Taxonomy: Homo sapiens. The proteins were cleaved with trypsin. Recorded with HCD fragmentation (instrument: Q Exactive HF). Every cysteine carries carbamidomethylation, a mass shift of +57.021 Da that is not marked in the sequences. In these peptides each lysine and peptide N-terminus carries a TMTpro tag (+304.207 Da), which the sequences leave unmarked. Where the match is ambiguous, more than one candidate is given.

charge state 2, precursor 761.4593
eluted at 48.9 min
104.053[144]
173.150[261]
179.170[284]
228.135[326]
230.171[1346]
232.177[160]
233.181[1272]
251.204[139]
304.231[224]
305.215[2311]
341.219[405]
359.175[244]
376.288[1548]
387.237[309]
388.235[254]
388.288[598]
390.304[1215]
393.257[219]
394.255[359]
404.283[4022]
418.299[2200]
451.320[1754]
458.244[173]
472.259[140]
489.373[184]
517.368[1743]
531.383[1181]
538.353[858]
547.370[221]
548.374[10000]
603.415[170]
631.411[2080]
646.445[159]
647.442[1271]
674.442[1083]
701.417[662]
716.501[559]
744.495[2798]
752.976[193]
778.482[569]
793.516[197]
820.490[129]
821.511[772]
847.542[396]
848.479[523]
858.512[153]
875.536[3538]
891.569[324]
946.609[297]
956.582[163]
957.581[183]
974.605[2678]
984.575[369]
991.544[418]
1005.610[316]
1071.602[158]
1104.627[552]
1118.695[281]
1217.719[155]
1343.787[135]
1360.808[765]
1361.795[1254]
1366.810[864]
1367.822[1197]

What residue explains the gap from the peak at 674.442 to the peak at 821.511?
Between the peaks lies a gap of 147.069, matching phenylalanine (F), for which the residue mass is 147.068.

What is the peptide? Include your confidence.
ILE[Methyl]FYSK
Confidence: 0.90

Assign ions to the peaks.
305.215 = cleaved tag; 390.304 = a1; 418.299 = b1; 451.320 = y1; 531.383 = b2; 538.353 = y2; 646.445 = a3; 674.442 = b3; 701.417 = y3; 793.516 = a4; 821.511 = b4; 848.479 = y4; 956.582 = a5; 957.581 = a5 iso1; 984.575 = b5; 991.544 = y5; 1071.602 = b6; 1104.627 = y6

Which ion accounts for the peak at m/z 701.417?
The signal at m/z 701.417 corresponds to y3, namely the last 3 residues (YSK), charge 1+.

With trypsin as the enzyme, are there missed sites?
Zero.

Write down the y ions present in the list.
y1, y2, y3, y4, y5 and y6.